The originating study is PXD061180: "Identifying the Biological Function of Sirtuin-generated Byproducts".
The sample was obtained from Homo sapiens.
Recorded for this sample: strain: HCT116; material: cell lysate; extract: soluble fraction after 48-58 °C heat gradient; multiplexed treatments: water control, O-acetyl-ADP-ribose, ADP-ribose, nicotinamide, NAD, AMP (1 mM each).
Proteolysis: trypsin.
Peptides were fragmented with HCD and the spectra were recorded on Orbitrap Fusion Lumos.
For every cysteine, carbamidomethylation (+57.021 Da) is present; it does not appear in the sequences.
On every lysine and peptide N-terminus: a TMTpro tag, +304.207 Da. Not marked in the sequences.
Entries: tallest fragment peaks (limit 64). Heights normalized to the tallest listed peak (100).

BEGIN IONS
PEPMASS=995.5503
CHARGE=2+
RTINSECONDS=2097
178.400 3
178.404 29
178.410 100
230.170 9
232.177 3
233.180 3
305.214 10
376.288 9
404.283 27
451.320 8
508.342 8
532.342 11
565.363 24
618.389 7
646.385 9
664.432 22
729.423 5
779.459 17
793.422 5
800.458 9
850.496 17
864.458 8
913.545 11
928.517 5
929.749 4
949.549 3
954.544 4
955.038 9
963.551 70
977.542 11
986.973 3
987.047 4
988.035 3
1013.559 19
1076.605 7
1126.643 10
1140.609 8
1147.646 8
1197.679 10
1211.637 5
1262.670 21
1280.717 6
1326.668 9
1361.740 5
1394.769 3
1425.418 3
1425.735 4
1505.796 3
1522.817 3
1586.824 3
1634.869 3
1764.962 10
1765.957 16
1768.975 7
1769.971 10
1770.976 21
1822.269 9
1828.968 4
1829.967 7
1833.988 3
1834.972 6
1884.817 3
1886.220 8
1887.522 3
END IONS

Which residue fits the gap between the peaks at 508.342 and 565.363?
gap=57.021; residue=glycine (G); residue mass=57.021

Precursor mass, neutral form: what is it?
By the relation M = (m/z − 1.00728) × 2, M is 1989.086 Da.

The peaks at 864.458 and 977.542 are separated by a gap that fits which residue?
The gap is 113.084, which matches leucine or isoleucine (L/I), residue mass 113.084.

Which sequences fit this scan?
VQNM(ox)ALYADVGGK - 99%

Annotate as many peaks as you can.
451.320 -> y1; 508.342 -> y2; 565.363 -> y3; 664.432 -> y4; 779.459 -> y5; 850.496 -> y6; 1013.559 -> y7; 1126.643 -> y8; 1197.679 -> y9; 1586.824 -> y12; 404.283 -> b1; 532.342 -> b2; 646.385 -> b3; 793.422 -> b4; 864.458 -> b5; 977.542 -> b6; 1140.609 -> b7; 1211.637 -> b8; 1326.668 -> b9; 1425.735 -> b10; 1280.717 -> y10-CH4SO; 1394.769 -> y11-CH4SO; 1522.817 -> y12-CH4SO; 729.423 -> b4-CH4SO; 800.458 -> b5-CH4SO; 913.545 -> b6-CH4SO; 1076.605 -> b7-CH4SO; 1147.646 -> b8-CH4SO; 1262.670 -> b9-CH4SO; 1361.740 -> b10-CH4SO; 376.288 -> a1; 618.389 -> a3; 949.549 -> a6; 963.551 -> p-CH4SO^2; 305.214 -> whole tag

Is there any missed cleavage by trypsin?
There are none.

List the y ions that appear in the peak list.
y1, y2, y3, y4, y5, y6, y7, y8, y9 and y12.

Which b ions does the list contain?
b1, b2, b3, b4, b5, b6, b7, b8, b9 and b10.